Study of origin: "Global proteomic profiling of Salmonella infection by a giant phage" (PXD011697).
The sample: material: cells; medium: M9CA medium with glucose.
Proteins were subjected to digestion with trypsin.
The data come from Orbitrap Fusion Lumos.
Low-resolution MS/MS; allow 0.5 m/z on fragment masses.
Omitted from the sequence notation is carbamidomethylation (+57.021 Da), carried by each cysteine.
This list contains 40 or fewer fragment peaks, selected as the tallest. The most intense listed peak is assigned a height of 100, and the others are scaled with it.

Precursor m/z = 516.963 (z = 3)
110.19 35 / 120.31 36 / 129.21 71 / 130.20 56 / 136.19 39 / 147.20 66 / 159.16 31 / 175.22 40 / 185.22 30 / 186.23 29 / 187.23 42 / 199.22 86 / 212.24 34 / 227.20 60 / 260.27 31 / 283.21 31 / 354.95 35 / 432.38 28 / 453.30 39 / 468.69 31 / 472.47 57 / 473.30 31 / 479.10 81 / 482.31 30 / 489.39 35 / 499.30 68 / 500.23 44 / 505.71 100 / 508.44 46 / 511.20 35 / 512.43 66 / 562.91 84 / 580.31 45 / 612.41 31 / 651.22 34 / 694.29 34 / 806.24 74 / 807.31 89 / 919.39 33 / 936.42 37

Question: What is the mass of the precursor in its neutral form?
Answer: Neutral mass = 3 × (m/z − 1.00728) = 1547.867 Da.

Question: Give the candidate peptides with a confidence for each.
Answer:
#1 NPNVTSVEHVIVLK, very high, 99%

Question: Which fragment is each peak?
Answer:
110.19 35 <imm(H)> / 120.31 36 <?> / 129.21 71 <y1-H2O> / 130.20 56 <?> / 136.19 39 <?> / 147.20 66 <y1> / 159.16 31 <?> / 175.22 40 <?> / 185.22 30 <?> / 186.23 29 <?> / 187.23 42 <?> / 199.22 86 <?> / 212.24 34 <b2> / 227.20 60 <?> / 260.27 31 <y2> / 283.21 31 <?> / 354.95 35 <?> / 432.38 28 <?> / 453.30 39 <?> / 468.69 31 <?> / 472.47 57 <y4> / 473.30 31 <?> / 479.10 81 <?> / 482.31 30 <?> / 489.39 35 <?> / 499.30 68 <?> / 500.23 44 <?> / 505.71 100 <?> / 508.44 46 <?> / 511.20 35 <precursor-H2O^3> / 512.43 66 <y9^2> / 562.91 84 <y10^2> / 580.31 45 <?> / 612.41 31 <y11^2> / 651.22 34 <?> / 694.29 34 <?> / 806.24 74 <?> / 807.31 89 <?> / 919.39 33 <?> / 936.42 37 <?>

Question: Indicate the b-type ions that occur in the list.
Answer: b2.